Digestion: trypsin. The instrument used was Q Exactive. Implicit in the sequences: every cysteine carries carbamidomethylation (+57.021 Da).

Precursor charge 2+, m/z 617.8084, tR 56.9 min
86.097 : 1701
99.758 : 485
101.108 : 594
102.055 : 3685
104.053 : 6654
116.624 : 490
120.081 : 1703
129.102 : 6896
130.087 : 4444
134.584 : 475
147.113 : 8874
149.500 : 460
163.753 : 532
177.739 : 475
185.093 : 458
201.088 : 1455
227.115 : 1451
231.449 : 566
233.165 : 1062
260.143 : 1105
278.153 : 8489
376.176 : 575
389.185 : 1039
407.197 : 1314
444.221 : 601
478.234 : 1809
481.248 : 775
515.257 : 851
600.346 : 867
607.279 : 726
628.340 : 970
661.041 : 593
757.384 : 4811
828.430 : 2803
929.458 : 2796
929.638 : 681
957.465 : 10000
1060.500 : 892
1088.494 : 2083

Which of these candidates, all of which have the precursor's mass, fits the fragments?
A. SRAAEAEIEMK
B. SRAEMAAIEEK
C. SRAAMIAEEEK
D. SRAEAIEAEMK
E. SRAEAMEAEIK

D, which is SRAEAIEAEMK.

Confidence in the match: near certain
What each peak is: y1 147.113; y2 278.153; y3 407.197; y4 478.234; y5 607.279; b4 444.221; b5 515.257; b6 628.340; b7 757.384; b8 828.430; b9 957.465; b10 1088.494; y1-H2O 129.102; y1-NH3 130.087; y2-H2O 260.143; y3-H2O 389.185; b2-NH3 227.115; a6 600.346; internal AE 201.088; imm L/I 86.097; imm K 101.108; imm E 102.055; imm M 104.053